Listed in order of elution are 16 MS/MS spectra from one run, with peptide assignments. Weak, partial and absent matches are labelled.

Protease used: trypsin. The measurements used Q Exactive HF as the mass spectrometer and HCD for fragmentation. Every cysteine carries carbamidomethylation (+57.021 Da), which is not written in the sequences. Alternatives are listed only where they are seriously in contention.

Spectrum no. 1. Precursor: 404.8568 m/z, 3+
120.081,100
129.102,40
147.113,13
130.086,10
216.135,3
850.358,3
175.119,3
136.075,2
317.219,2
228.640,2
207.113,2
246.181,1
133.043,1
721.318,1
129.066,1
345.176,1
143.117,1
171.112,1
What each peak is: {"y1 +K": 147.113, "y2 +V": 246.181, "y3 +A": 317.219, "y6 +CED": 721.318, "y7 +E": 850.358, "y1-H2O": 129.102, "y1-NH3": 130.086, "a2": 207.113, "AV-CO internal": 143.117, "AV internal": 171.112, "SK internal": 216.135, "SKE internal": 345.176, "Imm-F": 120.081, "Imm-C(cam)": 133.043}
Match: FSKECEDAVK (95%)
Explained intensity: 96%
Order not fixed by the main ion series: F1-K3, C5-D7

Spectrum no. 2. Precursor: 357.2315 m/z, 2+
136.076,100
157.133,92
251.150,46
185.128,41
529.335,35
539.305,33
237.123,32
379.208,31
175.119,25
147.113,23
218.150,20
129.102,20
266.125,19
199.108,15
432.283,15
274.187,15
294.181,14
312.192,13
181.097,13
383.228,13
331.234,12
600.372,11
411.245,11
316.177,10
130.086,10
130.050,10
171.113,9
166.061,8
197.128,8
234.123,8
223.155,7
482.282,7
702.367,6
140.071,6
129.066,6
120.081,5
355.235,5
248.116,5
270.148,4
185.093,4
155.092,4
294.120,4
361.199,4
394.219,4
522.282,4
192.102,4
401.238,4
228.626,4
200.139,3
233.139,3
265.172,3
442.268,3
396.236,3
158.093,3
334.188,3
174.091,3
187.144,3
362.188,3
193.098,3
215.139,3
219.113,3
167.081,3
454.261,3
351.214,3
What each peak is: {"y1 +K": 147.113, "y2 +A": 218.150, "y3 +L": 331.234, "y4 +T": 432.283, "y5 +P": 529.335, "y5^2+": 265.172, "y6 +A": 600.372, "b2 +IA": 185.128, "b4 +PT": 383.228, "y1-H2O": 129.102, "y1-NH3": 130.086, "y2-H2O": 200.139, "a2": 157.133, "a4": 355.235, "PTL-H2O internal": 294.181, "PTL internal": 312.192}
Match: IAPTLAK (95%)
Explained intensity: 39%
Order not fixed by the main ion series: none
Probably mixed in: LHQIETYGAHVR [z=4] - y1 175.119, b2 251.150, y2 274.187, b3 379.208, y3 411.245, y4 482.282, y5 539.305, y6 702.367

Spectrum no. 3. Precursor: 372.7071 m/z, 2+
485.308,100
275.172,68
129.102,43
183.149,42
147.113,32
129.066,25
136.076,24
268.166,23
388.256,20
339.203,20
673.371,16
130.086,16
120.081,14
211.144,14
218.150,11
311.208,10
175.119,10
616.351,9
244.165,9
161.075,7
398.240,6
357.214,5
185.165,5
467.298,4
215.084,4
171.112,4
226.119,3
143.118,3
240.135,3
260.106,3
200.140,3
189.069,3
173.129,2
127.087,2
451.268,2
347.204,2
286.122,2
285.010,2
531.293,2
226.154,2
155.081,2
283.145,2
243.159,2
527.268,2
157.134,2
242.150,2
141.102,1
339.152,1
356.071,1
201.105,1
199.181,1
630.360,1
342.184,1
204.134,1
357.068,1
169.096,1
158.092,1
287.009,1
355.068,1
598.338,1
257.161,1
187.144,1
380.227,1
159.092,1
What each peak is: {"y1 +K": 147.113, "y2 +A": 218.150, "y3 +G": 275.172, "y4 +I": 388.256, "y5 +P": 485.308, "y5^2+": 243.159, "y6 +M": 616.351, "y7 +G": 673.371, "b2 +AG": 129.066, "b3 +M": 260.106, "b6 +PIG": 527.268, "y1-H2O": 129.102, "y1-NH3": 130.086, "y2-H2O": 200.140, "y3-H2O": 257.161, "b4-H2O": 339.152, "IG-CO internal": 143.118, "GM-CO internal": 161.075, "IG internal": 171.112, "PI-CO internal": 183.149, "GM internal": 189.069, "PI internal": 211.144, "IGA internal": 242.150, "PIG internal": 268.166, "GMP internal": 286.122, "PIGA internal": 339.203, "MPI internal": 342.184}
Match: AGMPIGAK (98%)
Explained intensity: 78%
Order not fixed by the main ion series: none

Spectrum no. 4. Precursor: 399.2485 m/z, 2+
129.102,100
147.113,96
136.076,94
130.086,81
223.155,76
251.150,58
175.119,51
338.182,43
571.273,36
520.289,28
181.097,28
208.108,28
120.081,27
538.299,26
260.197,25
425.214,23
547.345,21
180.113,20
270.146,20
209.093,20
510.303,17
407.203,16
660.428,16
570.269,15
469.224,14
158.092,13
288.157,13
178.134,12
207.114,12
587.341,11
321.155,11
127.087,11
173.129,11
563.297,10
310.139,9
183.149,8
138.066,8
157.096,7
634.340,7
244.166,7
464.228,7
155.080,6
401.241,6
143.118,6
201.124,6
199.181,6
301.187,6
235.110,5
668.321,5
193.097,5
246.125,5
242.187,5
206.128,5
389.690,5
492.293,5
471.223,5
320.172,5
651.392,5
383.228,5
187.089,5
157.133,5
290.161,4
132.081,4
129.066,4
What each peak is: {"y1 +K": 147.113, "y2 +L": 260.197, "y5 +SSL": 547.345, "y6 +I": 660.428, "b2 +HI": 251.150, "b3 +S": 338.182, "b4 +S": 425.214, "b5 +L": 538.299, "y1-H2O": 129.102, "y1-NH3": 130.086, "y2-H2O": 242.187, "b3-H2O": 320.172, "b4-H2O": 407.203, "b5-H2O": 520.289, "a2": 223.155, "a5": 510.303, "IS-CO internal": 173.129, "IS internal": 201.124, "ISS-H2O internal": 270.146, "ISS internal": 288.157, "ISSL internal": 401.241}
Match: HISSLLK (95%)
Explained intensity: 55%
Order not fixed by the main ion series: none

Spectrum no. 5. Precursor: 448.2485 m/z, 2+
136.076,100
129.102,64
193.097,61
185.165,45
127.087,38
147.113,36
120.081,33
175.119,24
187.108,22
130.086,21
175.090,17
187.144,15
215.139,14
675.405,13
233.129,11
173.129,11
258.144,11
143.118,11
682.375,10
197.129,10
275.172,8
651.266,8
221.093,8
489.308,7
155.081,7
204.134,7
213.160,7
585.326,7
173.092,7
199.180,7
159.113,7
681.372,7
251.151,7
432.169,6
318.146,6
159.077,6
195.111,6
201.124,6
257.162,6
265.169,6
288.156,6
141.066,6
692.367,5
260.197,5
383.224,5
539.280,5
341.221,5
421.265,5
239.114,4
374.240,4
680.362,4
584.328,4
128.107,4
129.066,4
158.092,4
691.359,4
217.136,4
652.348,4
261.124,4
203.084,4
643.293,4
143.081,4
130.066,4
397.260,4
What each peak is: {"y1 +K": 147.113, "y2 +Q": 275.172, "y4 +TI": 489.308, "y6 +SV": 675.405, "b2 +GY": 221.093, "y1-H2O": 129.102, "y1-NH3": 130.086, "y2-H2O": 257.162, "y2-NH3": 258.144, "b2-H2O": 203.084, "a2": 193.097, "SVT internal": 288.156, "Imm-Y": 136.076}
Match: GYSVTIQK (60%)

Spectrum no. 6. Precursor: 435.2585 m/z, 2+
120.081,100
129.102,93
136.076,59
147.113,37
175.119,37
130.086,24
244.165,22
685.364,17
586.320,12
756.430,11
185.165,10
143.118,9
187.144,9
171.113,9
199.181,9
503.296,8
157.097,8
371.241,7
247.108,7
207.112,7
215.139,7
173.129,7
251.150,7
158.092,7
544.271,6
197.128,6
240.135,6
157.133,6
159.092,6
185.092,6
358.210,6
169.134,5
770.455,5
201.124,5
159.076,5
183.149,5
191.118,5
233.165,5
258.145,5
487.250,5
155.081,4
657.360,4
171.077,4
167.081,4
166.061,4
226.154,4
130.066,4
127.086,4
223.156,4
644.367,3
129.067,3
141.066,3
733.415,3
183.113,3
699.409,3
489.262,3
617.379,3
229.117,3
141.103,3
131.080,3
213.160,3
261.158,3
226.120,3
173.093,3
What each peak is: {"y1 +K": 147.113, "y2 +P": 244.165, "y3 +N": 358.210, "y4 +E": 487.250, "y5 +V": 586.320, "y6 +I": 699.409, "y7 +G": 756.430, "b2 +LG": 171.113, "y1-H2O": 129.102, "y1-NH3": 130.086, "y2-H2O": 226.154, "a2": 143.118}
Match: LGIVENPK (98%)
Explained intensity: 34%
Order not fixed by the main ion series: none

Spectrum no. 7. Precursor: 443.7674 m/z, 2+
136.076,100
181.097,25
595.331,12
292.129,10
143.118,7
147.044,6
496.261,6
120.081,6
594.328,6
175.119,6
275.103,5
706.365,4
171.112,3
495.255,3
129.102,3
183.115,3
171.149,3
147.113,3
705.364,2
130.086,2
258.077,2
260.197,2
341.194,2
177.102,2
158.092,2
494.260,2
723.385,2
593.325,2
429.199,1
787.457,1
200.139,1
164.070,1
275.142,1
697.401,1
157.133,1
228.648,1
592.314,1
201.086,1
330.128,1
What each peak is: {"y1 +K": 147.113, "y2 +L": 260.197, "y7": 787.457, "b2 +VA": 171.112, "b4 +EE": 429.199, "y1-H2O": 129.102, "y1-NH3": 130.086, "a2": 143.118}
Match: VAEEVVLK (85%)
Explained intensity: 9%
Order not fixed by the main ion series: none

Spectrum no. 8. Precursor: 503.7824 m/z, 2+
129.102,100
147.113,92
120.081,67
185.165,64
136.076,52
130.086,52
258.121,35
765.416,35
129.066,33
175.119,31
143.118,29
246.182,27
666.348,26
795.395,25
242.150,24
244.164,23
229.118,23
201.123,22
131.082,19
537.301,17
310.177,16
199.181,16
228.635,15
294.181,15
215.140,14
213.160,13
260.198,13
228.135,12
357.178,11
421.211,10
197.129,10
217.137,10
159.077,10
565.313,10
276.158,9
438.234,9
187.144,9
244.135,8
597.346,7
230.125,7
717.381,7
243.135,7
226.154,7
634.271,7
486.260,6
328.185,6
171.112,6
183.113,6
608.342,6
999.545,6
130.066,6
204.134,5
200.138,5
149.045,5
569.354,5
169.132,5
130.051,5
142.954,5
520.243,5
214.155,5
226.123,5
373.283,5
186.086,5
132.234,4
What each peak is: {"y1 +K": 147.113, "y2 +Y": 310.177, "y3 +Q": 438.234, "y4 +V": 537.301, "y5 +E": 666.348, "y6 +V": 765.416, "b2 +AG": 129.066, "b3 +I": 242.150, "y1-H2O": 129.102, "y1-NH3": 130.086, "y3-NH3": 421.211, "a3": 214.155, "VEV internal": 328.185, "EVQ internal": 357.178, "EVQY internal": 520.243, "Imm-Y": 136.076}
Match: AGIVEVQYK (98%)
Explained intensity: 43%
Order not fixed by the main ion series: A1-G2

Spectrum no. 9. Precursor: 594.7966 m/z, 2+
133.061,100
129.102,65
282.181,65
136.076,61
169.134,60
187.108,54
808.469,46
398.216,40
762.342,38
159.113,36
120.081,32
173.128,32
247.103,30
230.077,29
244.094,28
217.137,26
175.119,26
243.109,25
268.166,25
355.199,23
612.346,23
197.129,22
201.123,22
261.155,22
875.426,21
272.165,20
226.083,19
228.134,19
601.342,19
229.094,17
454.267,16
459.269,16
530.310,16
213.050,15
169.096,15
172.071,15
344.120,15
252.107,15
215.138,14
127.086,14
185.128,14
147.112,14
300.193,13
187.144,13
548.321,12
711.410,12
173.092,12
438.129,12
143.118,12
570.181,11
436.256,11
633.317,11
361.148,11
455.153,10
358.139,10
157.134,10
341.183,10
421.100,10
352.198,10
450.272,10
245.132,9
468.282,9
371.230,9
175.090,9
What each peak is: {"y1 +N": 133.061, "y2 +N": 247.103, "y3 +N": 361.148, "b2 +VS": 187.108, "b3 +I": 300.193, "b4 +A": 371.230, "y2-H2O": 229.094, "y2-NH3": 230.077, "y3-NH3": 344.120, "b2-H2O": 169.096, "b3-H2O": 282.181, "b5-H2O": 454.267, "a2": 159.113, "NEN internal": 358.139}
Match: VSIATLNENNN (90%)
Explained intensity: 29%
Order not fixed by the main ion series: V1-S2, T5-E8

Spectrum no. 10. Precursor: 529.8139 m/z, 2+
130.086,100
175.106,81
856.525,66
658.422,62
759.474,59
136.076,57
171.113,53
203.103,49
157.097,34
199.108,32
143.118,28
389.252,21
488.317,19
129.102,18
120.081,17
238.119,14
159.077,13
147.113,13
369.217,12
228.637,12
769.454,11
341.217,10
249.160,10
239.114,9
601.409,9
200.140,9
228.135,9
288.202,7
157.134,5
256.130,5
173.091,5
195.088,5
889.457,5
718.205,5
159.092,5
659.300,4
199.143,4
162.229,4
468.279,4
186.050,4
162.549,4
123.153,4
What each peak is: {"y3 +LTR": 389.252, "y4 +V": 488.317, "y5 +L": 601.409, "y6 +G": 658.422, "y7 +T": 759.474, "y8 +P": 856.525, "b2 +TT": 203.103, "a2": 175.106, "GL-CO internal": 143.118, "TG internal": 159.077, "GL internal": 171.113, "TP internal": 199.108, "PTG-H2O internal": 238.119, "PTG internal": 256.130, "PTGLV internal": 468.279}
Match: TTPTGLVLTR (98%)
Explained intensity: 58%
Order not fixed by the main ion series: L8-R10

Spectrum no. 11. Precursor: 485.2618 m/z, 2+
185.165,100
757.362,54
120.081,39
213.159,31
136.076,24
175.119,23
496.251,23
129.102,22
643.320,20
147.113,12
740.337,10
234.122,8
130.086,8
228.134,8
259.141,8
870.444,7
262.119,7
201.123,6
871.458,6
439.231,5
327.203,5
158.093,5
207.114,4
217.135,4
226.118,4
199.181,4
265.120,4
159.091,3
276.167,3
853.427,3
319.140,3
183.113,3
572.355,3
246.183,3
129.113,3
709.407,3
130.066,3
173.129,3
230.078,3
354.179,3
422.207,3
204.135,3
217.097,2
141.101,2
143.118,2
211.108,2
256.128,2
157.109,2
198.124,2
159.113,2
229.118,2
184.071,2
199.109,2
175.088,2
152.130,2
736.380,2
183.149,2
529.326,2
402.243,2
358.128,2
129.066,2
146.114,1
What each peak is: {"y1 +R": 175.119, "y5": 643.320, "y6 +N": 757.362, "y7 +I": 870.444, "b2 +VI": 213.159, "b3 +N": 327.203, "y1-H2O": 157.109, "y1-NH3": 158.093, "y6-NH3": 740.337, "y7-NH3": 853.427, "a2": 185.165, "IN internal": 228.134, "Imm-F": 120.081, "Imm-R": 129.113, "Imm-Y": 136.076}
Match: VINTGFYR (55%)

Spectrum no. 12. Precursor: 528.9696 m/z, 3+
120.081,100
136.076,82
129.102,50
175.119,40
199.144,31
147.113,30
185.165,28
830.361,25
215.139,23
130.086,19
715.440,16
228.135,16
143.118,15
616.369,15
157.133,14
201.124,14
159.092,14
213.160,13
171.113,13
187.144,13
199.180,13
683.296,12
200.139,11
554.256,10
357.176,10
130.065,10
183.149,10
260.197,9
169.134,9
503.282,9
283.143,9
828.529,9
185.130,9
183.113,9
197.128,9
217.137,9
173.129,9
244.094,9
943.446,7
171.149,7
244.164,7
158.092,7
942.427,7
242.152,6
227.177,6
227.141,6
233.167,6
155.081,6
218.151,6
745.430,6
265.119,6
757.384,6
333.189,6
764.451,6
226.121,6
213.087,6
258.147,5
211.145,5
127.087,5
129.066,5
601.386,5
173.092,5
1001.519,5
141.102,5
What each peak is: {"y1 +K": 147.113, "y2 +L": 260.197, "y4 +NE": 503.282, "y5 +L": 616.369, "y6 +V": 715.440, "y7 +I": 828.529, "b2 +LN": 228.135, "b7": 757.384, "y1-H2O": 129.102, "y1-NH3": 130.086, "a2": 200.139}
Match: LNKDNTAIVLNELK (95%)
Explained intensity: 21%
Order not fixed by the main ion series: L1-N2, K3-A7, N11-E12

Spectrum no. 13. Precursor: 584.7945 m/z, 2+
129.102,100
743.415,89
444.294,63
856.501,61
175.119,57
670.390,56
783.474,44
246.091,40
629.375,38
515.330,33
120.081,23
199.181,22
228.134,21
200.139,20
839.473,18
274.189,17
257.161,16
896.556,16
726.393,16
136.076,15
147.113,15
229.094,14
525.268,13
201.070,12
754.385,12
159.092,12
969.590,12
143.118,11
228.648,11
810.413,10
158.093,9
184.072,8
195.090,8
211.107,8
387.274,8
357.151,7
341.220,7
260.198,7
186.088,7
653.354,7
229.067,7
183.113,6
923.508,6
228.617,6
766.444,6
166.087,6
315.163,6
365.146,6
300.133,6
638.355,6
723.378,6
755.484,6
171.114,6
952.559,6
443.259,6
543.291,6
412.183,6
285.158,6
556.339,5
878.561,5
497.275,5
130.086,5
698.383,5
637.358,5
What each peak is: {"y1 +K": 147.113, "y2 +L": 260.198, "y5 +YNW": 723.378, "y6 +S": 810.413, "y7 +I": 923.508, "b2 +MN": 246.091, "y1-H2O": 129.102, "y1-NH3": 130.086, "y4-NH3": 543.291, "b2-NH3": 229.067, "Imm-Y": 136.076, "Imm-W": 159.092}
Match: MNISYNWLK (85%)
Explained intensity: 21%
Order not fixed by the main ion series: M1-N2, Y5-W7
Probably mixed in: LKGSGLNLLINNAGIVR [z=3] - y1 175.119, y2 274.189, y3 387.274, b5 443.259, y4 444.294, y5 515.330, y6 629.375, b7 670.390, y7 743.415, b8 783.474, y8 856.501, b9 896.556, y9 969.590

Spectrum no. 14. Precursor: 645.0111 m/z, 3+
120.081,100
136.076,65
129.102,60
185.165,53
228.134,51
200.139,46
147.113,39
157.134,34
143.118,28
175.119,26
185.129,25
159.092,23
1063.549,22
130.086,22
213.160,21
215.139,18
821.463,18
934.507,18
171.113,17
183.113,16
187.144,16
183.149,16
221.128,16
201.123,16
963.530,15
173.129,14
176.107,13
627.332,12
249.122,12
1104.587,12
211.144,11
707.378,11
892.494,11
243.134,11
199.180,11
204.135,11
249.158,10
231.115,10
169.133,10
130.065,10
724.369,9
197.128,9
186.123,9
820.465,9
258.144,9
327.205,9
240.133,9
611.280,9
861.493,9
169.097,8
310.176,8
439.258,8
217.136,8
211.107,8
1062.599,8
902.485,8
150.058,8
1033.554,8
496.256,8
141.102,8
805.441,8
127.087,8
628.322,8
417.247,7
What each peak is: {"y1 +K": 147.113, "y2 +Y": 310.176, "y3 +W": 496.256, "y4 +D": 611.280, "y5 +I": 724.369, "y7 +PL": 934.507, "b2 +LV": 213.160, "y1-H2O": 129.102, "y1-NH3": 130.086, "a2": 185.165, "PLID internal": 439.258, "Imm-Y": 136.076, "Imm-W": 159.092}
Match: LVVYHSQTAPLIDWYK (90%)
Explained intensity: 30%
Order not fixed by the main ion series: L1-V2, V3-A9, P10-L11

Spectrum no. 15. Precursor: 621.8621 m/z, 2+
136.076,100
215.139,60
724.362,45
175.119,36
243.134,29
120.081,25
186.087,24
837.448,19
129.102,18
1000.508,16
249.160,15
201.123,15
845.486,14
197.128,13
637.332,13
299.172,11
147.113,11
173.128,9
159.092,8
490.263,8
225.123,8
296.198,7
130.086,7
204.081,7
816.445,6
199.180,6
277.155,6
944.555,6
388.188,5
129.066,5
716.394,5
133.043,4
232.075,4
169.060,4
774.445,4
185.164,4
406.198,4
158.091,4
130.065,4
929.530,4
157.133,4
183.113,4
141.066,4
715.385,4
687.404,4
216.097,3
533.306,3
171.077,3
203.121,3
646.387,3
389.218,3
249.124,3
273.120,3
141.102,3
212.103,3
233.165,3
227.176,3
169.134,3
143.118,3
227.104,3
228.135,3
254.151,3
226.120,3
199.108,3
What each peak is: {"y1 +R": 175.119, "y5": 533.306, "y6 +L": 646.387, "y7 +Q": 774.445, "y8 +A": 845.486, "y9 +V": 944.555, "b2 +AN": 186.087, "b3 +L": 299.172, "b2-NH3": 169.060, "a2": 158.091}
Match: ANLVAQLTASVR (90%)
Explained intensity: 16%
Order not fixed by the main ion series: A1-N2, T8-V11
Probably mixed in: ELYLSFTVDR [z=2] - b2 243.134, y3 389.218, b3 406.198, y4 490.263, y5 637.332, y6 724.362, y7 837.448, y8 1000.508

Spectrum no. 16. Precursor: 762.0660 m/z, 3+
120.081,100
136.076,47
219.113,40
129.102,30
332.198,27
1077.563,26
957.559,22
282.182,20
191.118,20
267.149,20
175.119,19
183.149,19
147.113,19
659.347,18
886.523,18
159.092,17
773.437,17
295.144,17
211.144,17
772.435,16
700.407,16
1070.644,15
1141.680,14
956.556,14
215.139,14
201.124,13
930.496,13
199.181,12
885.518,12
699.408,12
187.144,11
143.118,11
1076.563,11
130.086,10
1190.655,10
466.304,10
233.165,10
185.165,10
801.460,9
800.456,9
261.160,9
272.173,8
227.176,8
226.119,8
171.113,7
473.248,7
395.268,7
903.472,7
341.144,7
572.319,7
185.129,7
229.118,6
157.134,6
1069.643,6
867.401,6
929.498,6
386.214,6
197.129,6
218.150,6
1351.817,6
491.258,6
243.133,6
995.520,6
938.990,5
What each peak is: {"y1 +R": 175.119, "y15^2+": 903.472, "y16^2+ +A": 938.990, "y17^2+ +L": 995.520, "b2 +FF": 295.144, "a2": 267.149, "FLA internal": 332.198, "Imm-F": 120.081, "Imm-Y": 136.076, "Imm-W": 159.092}
Match: FFLAYATLWAGNIRDEQIR (60%)